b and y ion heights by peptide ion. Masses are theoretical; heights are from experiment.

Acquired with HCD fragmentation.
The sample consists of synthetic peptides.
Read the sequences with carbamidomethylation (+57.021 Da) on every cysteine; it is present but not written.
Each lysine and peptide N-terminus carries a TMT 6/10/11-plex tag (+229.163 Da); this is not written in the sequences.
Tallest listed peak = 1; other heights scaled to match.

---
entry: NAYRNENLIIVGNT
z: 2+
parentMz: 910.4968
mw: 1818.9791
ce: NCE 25
ions:
  - MZ: 234.108
    relInt: 0.042
    ion: "y2"
  - MZ: 390.198
    relInt: 0.125
    ion: "y4"
  - MZ: 503.282
    relInt: 0.083
    ion: "y5"
  - MZ: 602.817
    relInt: 0.125
    ion: "b8++"
  - MZ: 659.359
    relInt: 0.458
    ion: "b9++"
  - MZ: 715.901
    relInt: 0.875
    ion: "b10++"
  - MZ: 765.435
    relInt: 1.000
    ion: "b11++"
  - MZ: 793.946
    relInt: 0.292
    ion: "b12++"
  - MZ: 850.968
    relInt: 0.417
    ion: "b13++"
  - MZ: 1204.627
    relInt: 0.042
    ion: "b8"
  - MZ: 1317.711
    relInt: 0.208
    ion: "b9"
  - MZ: 1430.795
    relInt: 0.167
    ion: "b10"
  - MZ: 1529.864
    relInt: 0.042
    ion: "b11"

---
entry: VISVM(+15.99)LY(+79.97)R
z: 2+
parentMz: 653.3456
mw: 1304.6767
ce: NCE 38
ions:
  - MZ: 175.119
    relInt: 0.590
    ion: "y1"
  - MZ: 329.239
    relInt: 1.000
    ion: "b1"
  - MZ: 418.149
    relInt: 0.090
    ion: "y2"
  - MZ: 442.323
    relInt: 0.480
    ion: "b2"
  - MZ: 529.355
    relInt: 0.390
    ion: "b3"
  - MZ: 531.233
    relInt: 0.120
    ion: "y3"
  - MZ: 628.423
    relInt: 0.500
    ion: "b4"
  - MZ: 678.268
    relInt: 0.020
    ion: "y4"
  - MZ: 775.459
    relInt: 0.170
    ion: "b5"
  - MZ: 777.336
    relInt: 0.020
    ion: "y5"
  - MZ: 864.369
    relInt: 0.070
    ion: "y6"
  - MZ: 888.543
    relInt: 0.050
    ion: "b6"
  - MZ: 977.453
    relInt: 0.110
    ion: "y7"
  - MZ: 1131.572
    relInt: 0.050
    ion: "b7"

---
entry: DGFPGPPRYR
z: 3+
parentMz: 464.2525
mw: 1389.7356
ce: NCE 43
ions:
  - MZ: 175.119
    relInt: 0.390
    ion: "y1"
  - MZ: 296.172
    relInt: 0.040
    ion: "y4++"
  - MZ: 338.182
    relInt: 0.130
    ion: "y2"
  - MZ: 344.698
    relInt: 0.150
    ion: "y5++"
  - MZ: 345.197
    relInt: 0.410
    ion: "b1"
  - MZ: 373.209
    relInt: 0.080
    ion: "y6++"
  - MZ: 402.219
    relInt: 0.790
    ion: "b2"
  - MZ: 421.735
    relInt: 0.520
    ion: "y7++"
  - MZ: 495.269
    relInt: 0.060
    ion: "y8++"
  - MZ: 523.780
    relInt: 0.320
    ion: "y9++"
  - MZ: 527.288
    relInt: 0.030
    ion: "b8++"
  - MZ: 549.287
    relInt: 1.000
    ion: "b3"
  - MZ: 591.336
    relInt: 0.070
    ion: "y4"
  - MZ: 608.819
    relInt: 0.010
    ion: "b9++"
  - MZ: 646.340
    relInt: 0.100
    ion: "b4"
  - MZ: 688.389
    relInt: 0.060
    ion: "y5"
  - MZ: 703.361
    relInt: 0.300
    ion: "b5"
  - MZ: 745.410
    relInt: 0.070
    ion: "y6"
  - MZ: 842.463
    relInt: 0.110
    ion: "y7"

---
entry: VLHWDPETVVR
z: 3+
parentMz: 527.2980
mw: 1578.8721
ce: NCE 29
ions:
  - MZ: 175.119
    relInt: 0.040
    ion: "y1"
  - MZ: 274.187
    relInt: 0.010
    ion: "y2"
  - MZ: 290.194
    relInt: 0.130
    ion: "b3++"
  - MZ: 329.239
    relInt: 0.030
    ion: "b1"
  - MZ: 350.703
    relInt: 0.190
    ion: "y6++"
  - MZ: 373.256
    relInt: 0.010
    ion: "y3"
  - MZ: 383.234
    relInt: 0.110
    ion: "b4++"
  - MZ: 440.748
    relInt: 1.000
    ion: "b5++"
  - MZ: 442.323
    relInt: 0.200
    ion: "b2"
  - MZ: 474.303
    relInt: 0.080
    ion: "y4"
  - MZ: 489.274
    relInt: 0.010
    ion: "b6++"
  - MZ: 553.795
    relInt: 0.020
    ion: "b7++"
  - MZ: 569.786
    relInt: 0.010
    ion: "y9++"
  - MZ: 579.382
    relInt: 0.370
    ion: "b3"
  - MZ: 603.346
    relInt: 0.040
    ion: "y5"
  - MZ: 700.399
    relInt: 0.800
    ion: "y6"
  - MZ: 815.426
    relInt: 0.170
    ion: "y7"
  - MZ: 880.488
    relInt: 0.090
    ion: "b5"
  - MZ: 1001.505
    relInt: 0.060
    ion: "y8"

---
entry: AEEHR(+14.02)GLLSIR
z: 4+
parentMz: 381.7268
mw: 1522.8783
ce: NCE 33
ions:
  - MZ: 175.119
    relInt: 0.330
    ion: "y1"
  - MZ: 188.121
    relInt: 0.030
    ion: "y3++"
  - MZ: 244.663
    relInt: 0.010
    ion: "y4++"
  - MZ: 288.203
    relInt: 0.250
    ion: "y2"
  - MZ: 289.494
    relInt: 0.170
    ion: "b5+++"
  - MZ: 301.207
    relInt: 0.180
    ion: "b1"
  - MZ: 308.501
    relInt: 0.140
    ion: "b6+++"
  - MZ: 322.538
    relInt: 0.030
    ion: "y8+++"
  - MZ: 346.196
    relInt: 0.030
    ion: "b7+++"
  - MZ: 348.679
    relInt: 0.100
    ion: "b4++"
  - MZ: 375.235
    relInt: 1.000
    ion: "y3"
  - MZ: 412.901
    relInt: 0.010
    ion: "b9+++"
  - MZ: 414.774
    relInt: 0.310
    ion: "y7++"
  - MZ: 430.250
    relInt: 1.000
    ion: "b2"
  - MZ: 433.738
    relInt: 0.170
    ion: "b5++"
  - MZ: 462.248
    relInt: 0.390
    ion: "b6++"
  - MZ: 483.304
    relInt: 0.150
    ion: "y8++"
  - MZ: 488.319
    relInt: 0.160
    ion: "y4"
  - MZ: 518.790
    relInt: 0.500
    ion: "b7++"
  - MZ: 547.825
    relInt: 0.050
    ion: "y9++"
  - MZ: 559.292
    relInt: 0.470
    ion: "b3"
  - MZ: 575.333
    relInt: 0.050
    ion: "b8++"
  - MZ: 618.849
    relInt: 0.020
    ion: "b9++"
  - MZ: 658.425
    relInt: 0.030
    ion: "y6"
  - MZ: 696.351
    relInt: 0.060
    ion: "b4"

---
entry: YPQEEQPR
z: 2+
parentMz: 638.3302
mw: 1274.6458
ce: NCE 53
ions:
  - MZ: 175.119
    relInt: 0.530
    ion: "y1"
  - MZ: 272.172
    relInt: 0.500
    ion: "y2"
  - MZ: 393.234
    relInt: 1.000
    ion: "b1"
  - MZ: 400.230
    relInt: 0.200
    ion: "y3"
  - MZ: 490.286
    relInt: 0.080
    ion: "b2"
  - MZ: 529.273
    relInt: 0.160
    ion: "y4"
  - MZ: 618.345
    relInt: 0.220
    ion: "b3"
  - MZ: 658.315
    relInt: 0.050
    ion: "y5"
  - MZ: 747.387
    relInt: 0.130
    ion: "b4"
  - MZ: 786.374
    relInt: 0.040
    ion: "y6"
  - MZ: 876.430
    relInt: 0.020
    ion: "b5"
  - MZ: 883.427
    relInt: 0.130
    ion: "y7"

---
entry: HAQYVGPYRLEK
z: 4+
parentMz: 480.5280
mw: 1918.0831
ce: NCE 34
ions:
  - MZ: 184.118
    relInt: 0.030
    ion: "b1++"
  - MZ: 219.637
    relInt: 0.020
    ion: "b2++"
  - MZ: 283.666
    relInt: 0.350
    ion: "b3++"
  - MZ: 345.545
    relInt: 0.040
    ion: "y6+++"
  - MZ: 365.198
    relInt: 0.110
    ion: "b4++"
  - MZ: 367.229
    relInt: 0.200
    ion: "b1"
  - MZ: 376.276
    relInt: 0.040
    ion: "y1"
  - MZ: 438.266
    relInt: 0.180
    ion: "b2"
  - MZ: 443.243
    relInt: 0.010
    ion: "b6++"
  - MZ: 469.287
    relInt: 0.050
    ion: "y5++"
  - MZ: 505.318
    relInt: 0.030
    ion: "y2"
  - MZ: 517.813
    relInt: 0.190
    ion: "y6++"
  - MZ: 546.324
    relInt: 1.000
    ion: "y7++"
  - MZ: 566.325
    relInt: 0.260
    ion: "b3"
  - MZ: 595.858
    relInt: 0.420
    ion: "y8++"
  - MZ: 618.402
    relInt: 0.030
    ion: "y3"
  - MZ: 677.390
    relInt: 0.260
    ion: "y9++"
  - MZ: 729.388
    relInt: 0.070
    ion: "b4"
  - MZ: 741.419
    relInt: 0.020
    ion: "y10++"

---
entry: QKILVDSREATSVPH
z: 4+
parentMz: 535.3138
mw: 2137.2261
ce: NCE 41
ions:
  - MZ: 156.077
    relInt: 1.000
    ion: "y1"
  - MZ: 253.130
    relInt: 0.540
    ion: "y2"
  - MZ: 358.247
    relInt: 0.150
    ion: "b2++"
  - MZ: 414.789
    relInt: 0.200
    ion: "b3++"
  - MZ: 466.966
    relInt: 0.030
    ion: "b8+++"
  - MZ: 471.331
    relInt: 0.280
    ion: "b4++"
  - MZ: 492.249
    relInt: 0.040
    ion: "y9++"
  - MZ: 509.980
    relInt: 0.040
    ion: "b9+++"
  - MZ: 520.865
    relInt: 0.090
    ion: "b5++"
  - MZ: 533.659
    relInt: 0.030
    ion: "b10+++"
  - MZ: 567.342
    relInt: 0.130
    ion: "b11+++"
  - MZ: 578.379
    relInt: 0.710
    ion: "b6++"
  - MZ: 596.352
    relInt: 0.350
    ion: "b12+++"
  - MZ: 621.895
    relInt: 0.030
    ion: "b7++"
  - MZ: 629.375
    relInt: 0.060
    ion: "b13+++"
  - MZ: 850.509
    relInt: 0.050
    ion: "b11++"
  - MZ: 894.025
    relInt: 0.080
    ion: "b12++"
  - MZ: 1155.750
    relInt: 0.040
    ion: "b6"

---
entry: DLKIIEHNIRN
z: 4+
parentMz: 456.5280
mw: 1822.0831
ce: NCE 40
ions:
  - MZ: 133.061
    relInt: 0.020
    ion: "y1"
  - MZ: 289.162
    relInt: 0.050
    ion: "y2"
  - MZ: 327.178
    relInt: 0.120
    ion: "y5++"
  - MZ: 345.197
    relInt: 0.180
    ion: "b1"
  - MZ: 402.246
    relInt: 0.220
    ion: "y3"
  - MZ: 408.273
    relInt: 1.000
    ion: "b3++"
  - MZ: 436.608
    relInt: 0.030
    ion: "b7+++"
  - MZ: 458.281
    relInt: 0.050
    ion: "b2"
  - MZ: 464.815
    relInt: 0.760
    ion: "b4++"
  - MZ: 474.622
    relInt: 0.030
    ion: "b8+++"
  - MZ: 516.289
    relInt: 0.450
    ion: "y4"
  - MZ: 521.357
    relInt: 0.290
    ion: "b5++"
  - MZ: 585.879
    relInt: 0.280
    ion: "b6++"
  - MZ: 653.348
    relInt: 0.180
    ion: "y5"
  - MZ: 782.390
    relInt: 0.120
    ion: "y6"
  - MZ: 895.474
    relInt: 0.040
    ion: "y7"

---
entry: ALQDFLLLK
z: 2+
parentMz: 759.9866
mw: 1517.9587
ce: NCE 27
ions:
  - MZ: 301.207
    relInt: 0.440
    ion: "b1"
  - MZ: 376.276
    relInt: 0.770
    ion: "y1"
  - MZ: 414.291
    relInt: 0.470
    ion: "b2"
  - MZ: 489.360
    relInt: 0.470
    ion: "y2"
  - MZ: 542.350
    relInt: 0.280
    ion: "b3"
  - MZ: 602.444
    relInt: 0.290
    ion: "y3"
  - MZ: 657.377
    relInt: 1.000
    ion: "b4"
  - MZ: 715.528
    relInt: 0.180
    ion: "y4"
  - MZ: 804.445
    relInt: 0.230
    ion: "b5"
  - MZ: 862.596
    relInt: 0.680
    ion: "y5"
  - MZ: 917.529
    relInt: 0.250
    ion: "b6"
  - MZ: 977.623
    relInt: 0.200
    ion: "y6"
  - MZ: 1030.613
    relInt: 0.250
    ion: "b7"
  - MZ: 1105.682
    relInt: 0.160
    ion: "y7"
  - MZ: 1143.698
    relInt: 0.200
    ion: "b8"
  - MZ: 1218.766
    relInt: 0.150
    ion: "y8"

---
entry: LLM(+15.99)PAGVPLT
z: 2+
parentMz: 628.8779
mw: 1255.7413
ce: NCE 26
ions:
  - MZ: 233.150
    relInt: 0.020
    ion: "y2"
  - MZ: 330.202
    relInt: 0.470
    ion: "y3"
  - MZ: 456.338
    relInt: 0.010
    ion: "b2"
  - MZ: 603.374
    relInt: 0.100
    ion: "b3"
  - MZ: 771.464
    relInt: 0.050
    ion: "b5"
  - MZ: 828.485
    relInt: 0.190
    ion: "b6"
  - MZ: 927.553
    relInt: 1.000
    ion: "b7"

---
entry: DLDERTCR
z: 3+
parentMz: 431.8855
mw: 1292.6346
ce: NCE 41
ions:
  - MZ: 175.119
    relInt: 0.610
    ion: "y1"
  - MZ: 296.653
    relInt: 0.280
    ion: "y4++"
  - MZ: 335.150
    relInt: 0.320
    ion: "y2"
  - MZ: 345.197
    relInt: 1.000
    ion: "b1"
  - MZ: 361.174
    relInt: 0.970
    ion: "y5++"
  - MZ: 436.197
    relInt: 0.580
    ion: "y3"
  - MZ: 458.281
    relInt: 0.280
    ion: "b2"
  - MZ: 475.230
    relInt: 0.060
    ion: "y7++"
  - MZ: 573.308
    relInt: 0.740
    ion: "b3"

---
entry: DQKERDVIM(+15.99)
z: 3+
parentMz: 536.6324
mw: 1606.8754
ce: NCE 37
ions:
  - MZ: 166.053
    relInt: 0.857
    ion: "y1"
  - MZ: 279.137
    relInt: 0.143
    ion: "y2"
  - MZ: 345.197
    relInt: 1.000
    ion: "b1"
  - MZ: 415.760
    relInt: 0.429
    ion: "b3++"
  - MZ: 480.282
    relInt: 0.571
    ion: "b4++"
  - MZ: 615.846
    relInt: 0.857
    ion: "b6++"
  - MZ: 632.350
    relInt: 0.286
    ion: "y8++"
  - MZ: 665.380
    relInt: 0.571
    ion: "b7++"
  - MZ: 721.922
    relInt: 0.286
    ion: "b8++"